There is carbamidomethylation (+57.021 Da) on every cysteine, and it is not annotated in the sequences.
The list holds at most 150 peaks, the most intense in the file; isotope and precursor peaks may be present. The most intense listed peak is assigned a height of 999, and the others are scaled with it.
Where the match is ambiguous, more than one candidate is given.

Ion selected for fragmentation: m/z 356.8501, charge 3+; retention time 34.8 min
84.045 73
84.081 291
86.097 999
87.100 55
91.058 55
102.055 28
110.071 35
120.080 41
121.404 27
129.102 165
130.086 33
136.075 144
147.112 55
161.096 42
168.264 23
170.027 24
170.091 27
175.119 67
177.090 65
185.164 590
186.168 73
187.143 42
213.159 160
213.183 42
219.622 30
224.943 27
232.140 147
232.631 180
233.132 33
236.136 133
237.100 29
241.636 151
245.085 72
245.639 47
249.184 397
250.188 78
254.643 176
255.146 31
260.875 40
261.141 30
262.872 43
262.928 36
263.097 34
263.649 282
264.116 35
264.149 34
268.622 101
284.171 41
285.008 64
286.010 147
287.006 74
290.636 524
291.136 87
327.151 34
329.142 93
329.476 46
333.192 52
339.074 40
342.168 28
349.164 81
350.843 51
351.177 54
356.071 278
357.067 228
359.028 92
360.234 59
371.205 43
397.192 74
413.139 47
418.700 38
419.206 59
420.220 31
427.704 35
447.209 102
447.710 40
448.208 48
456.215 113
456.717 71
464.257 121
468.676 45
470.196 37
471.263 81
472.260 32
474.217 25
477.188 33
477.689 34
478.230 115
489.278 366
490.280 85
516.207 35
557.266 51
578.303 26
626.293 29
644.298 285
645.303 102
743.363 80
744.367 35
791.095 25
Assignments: 175.12 -> y1 +R, 232.14 -> y2 +G, 360.23 -> y3 +K, 489.28 -> y4 +E, 427.70 -> y7++ +LVD[Cation:Ca], 478.23 -> y8++ +T, 419.21 -> b7++, 471.26 -> y4-H2O, 236.14 -> y4-H2O++, 418.70 -> y7-H2O++, 187.14 -> a2, 350.84 -> prec-H2O+++, 351.18 -> prec-NH3+++, 84.05 -> imm(E-H2O), 84.08 -> imm(K-NH3), 86.10 -> imm(L/I), 102.06 -> imm(E), 87.10 -> imm(L/I) isotope, 490.28 -> y4 isotope
Plausible peptides:
* ITLVDEKGR and a calcium ion in place of two protons (+37.947 Da), position not fixed by the fragments (prob. 0.90)
Source protein: Oxalate decarboxylase (BATR1942_14555, A0ABN3ZFJ5)
Species: Bacillus atrophaeus

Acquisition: Sample organism: Bacillus atrophaeus ATCC 9372. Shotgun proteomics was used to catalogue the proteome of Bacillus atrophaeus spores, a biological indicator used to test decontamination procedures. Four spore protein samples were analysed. The sample: strain: ATCC 9372; material: spores; extract: SDS-PAGE single band, trypsin digest. Enzyme used for proteolysis: trypsin. What were the spectra measured on? Q Exactive HF.